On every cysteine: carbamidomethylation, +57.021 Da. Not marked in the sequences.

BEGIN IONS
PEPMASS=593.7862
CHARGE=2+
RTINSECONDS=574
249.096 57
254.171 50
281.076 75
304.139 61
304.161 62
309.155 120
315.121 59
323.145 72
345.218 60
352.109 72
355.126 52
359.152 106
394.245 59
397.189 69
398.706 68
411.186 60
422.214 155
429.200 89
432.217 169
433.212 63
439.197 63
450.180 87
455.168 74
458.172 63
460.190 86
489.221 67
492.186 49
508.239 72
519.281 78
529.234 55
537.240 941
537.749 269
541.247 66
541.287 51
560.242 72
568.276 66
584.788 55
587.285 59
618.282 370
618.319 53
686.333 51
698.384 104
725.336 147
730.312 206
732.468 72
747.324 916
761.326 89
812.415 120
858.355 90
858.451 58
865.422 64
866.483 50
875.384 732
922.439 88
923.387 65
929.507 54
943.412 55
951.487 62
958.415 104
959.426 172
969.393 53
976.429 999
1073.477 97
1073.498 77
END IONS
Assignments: y2 304.161, y3 432.217, y5 618.282, y6 747.324, y7 875.384, y8 976.429, y9 1073.477, y9^2 537.240, y7-17 858.355, y8-18 958.415, p-18^2 584.788, TQE internal 359.152
Call: LPTQEGEQER
Confidence: confident
Formula: C48H79N15O20
Precursor mass error: -4.0 ppm
Intensity explained: 53%
Bond coverage: 7 of 9
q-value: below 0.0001
Protein match: Solute carrier family 35 member F6 (Slc35f6, Q8VE96)
Position in protein: 350-359
Organism: Mus musculus
Precursor neutral mass: 1185.558 Da
Order not fixed by the main ion series: G6-E7, E9-R10

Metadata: The sample was obtained from Mus musculus. Sample details: material: spleen macrophages; health: beta-thalassemia; genotype: Hbbth3/+ (heterozygous beta1/beta2 globin deletion). The enzyme used for digestion was trypsin. Acquired on timsTOF Pro 2.